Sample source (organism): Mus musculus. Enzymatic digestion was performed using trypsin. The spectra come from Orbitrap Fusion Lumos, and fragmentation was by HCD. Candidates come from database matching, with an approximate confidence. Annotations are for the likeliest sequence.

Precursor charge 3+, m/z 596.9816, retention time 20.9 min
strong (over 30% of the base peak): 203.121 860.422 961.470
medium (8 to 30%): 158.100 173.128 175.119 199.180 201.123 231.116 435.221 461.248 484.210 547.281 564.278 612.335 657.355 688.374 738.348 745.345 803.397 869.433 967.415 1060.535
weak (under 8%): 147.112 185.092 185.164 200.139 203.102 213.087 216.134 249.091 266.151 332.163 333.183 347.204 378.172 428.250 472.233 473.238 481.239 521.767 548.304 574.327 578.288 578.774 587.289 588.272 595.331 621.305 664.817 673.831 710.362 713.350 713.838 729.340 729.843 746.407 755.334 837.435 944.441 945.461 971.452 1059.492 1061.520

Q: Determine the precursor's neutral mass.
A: 1787.923 Da, the result of (m/z minus 1.00728) times 3.

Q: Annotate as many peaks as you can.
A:
175.119	y1 +R
347.204	y3 +TA
461.248	y4 +N
574.327	y5 +I
688.374	y6 +N
803.397	y7 +D
860.422	y8 +G
961.470	y9 +T
481.239	y9++
1060.535	y10 +V
944.441	y9-NH3
472.233	y9-H2O++
521.767	y10-H2O++
587.289	y11-H2O++
332.163	int MVT

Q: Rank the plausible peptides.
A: AGITVRMVTGDNINTAR
Confidence: fairly confident, 90%
Alternative assignments: none

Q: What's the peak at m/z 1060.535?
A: m/z 1060.535 = y10; the last 10 residues (VTGDNINTAR), charge 1+.

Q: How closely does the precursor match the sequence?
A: Compared with the calculated m/z (596.9843), the error amounts to -4.6 ppm.

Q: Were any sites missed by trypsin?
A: 1 altogether: after R6.